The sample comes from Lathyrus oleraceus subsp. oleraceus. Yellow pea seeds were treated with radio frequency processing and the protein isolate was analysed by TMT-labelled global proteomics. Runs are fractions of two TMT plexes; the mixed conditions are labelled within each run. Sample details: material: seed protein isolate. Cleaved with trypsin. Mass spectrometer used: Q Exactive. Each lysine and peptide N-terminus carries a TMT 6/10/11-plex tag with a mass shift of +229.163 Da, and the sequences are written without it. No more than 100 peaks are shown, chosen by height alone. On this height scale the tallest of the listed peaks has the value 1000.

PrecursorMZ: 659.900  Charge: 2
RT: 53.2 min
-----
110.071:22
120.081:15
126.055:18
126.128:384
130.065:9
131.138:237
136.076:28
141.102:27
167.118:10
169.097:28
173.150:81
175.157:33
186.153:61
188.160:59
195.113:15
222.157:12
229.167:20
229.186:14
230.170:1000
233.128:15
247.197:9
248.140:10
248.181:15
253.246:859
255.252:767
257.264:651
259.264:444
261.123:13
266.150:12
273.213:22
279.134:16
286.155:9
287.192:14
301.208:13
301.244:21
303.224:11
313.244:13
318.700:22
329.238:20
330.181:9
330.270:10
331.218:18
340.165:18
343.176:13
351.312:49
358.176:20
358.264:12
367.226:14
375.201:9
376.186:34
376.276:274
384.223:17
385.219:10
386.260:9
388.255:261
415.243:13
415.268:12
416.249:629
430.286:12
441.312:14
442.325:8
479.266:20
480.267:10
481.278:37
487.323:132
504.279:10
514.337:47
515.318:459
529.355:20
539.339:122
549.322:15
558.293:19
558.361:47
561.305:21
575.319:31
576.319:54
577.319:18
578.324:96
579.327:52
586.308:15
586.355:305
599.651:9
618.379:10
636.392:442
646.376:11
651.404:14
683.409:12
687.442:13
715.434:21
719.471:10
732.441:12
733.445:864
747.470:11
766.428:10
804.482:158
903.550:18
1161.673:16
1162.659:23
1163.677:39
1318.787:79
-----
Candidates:
1. WVAPPYK 99%
Mods: only the fixed ones; Chemical formula: C60[13C]8H101N11[15N]2O13; Explained intensity: 58%; Bonds covered: 6 of 6; Source protein: dihydroxy-acid dehydratase (KIW84_014941, A0A9D5BNY2); Protein's organism: Pisum sativum; Neutral mass: 1317.785 Da; Residues whose order the peaks leave open: none
Ion assignments:
tag reporter	126.128
tag reporter	131.138
imm(Y)	136.076
internal AP-CO	141.102
internal PP-CO	167.118
internal AP	169.097
internal PP	195.113
tag ion	230.170
internal PY-CO	233.128
internal PY	261.123
internal APP	266.150
internal PPY	358.176
y1-H2O	358.264
y4++	367.226
y1	376.276
a1	388.255
b1	416.249
a2	487.323
b2	515.318
y2	539.339
a3	558.361
b3	586.355
y3-H2O	618.379
y3	636.392
b4	683.409
y4-H2O	715.434
y4	733.445
y5	804.482
y6	903.550
p	1318.787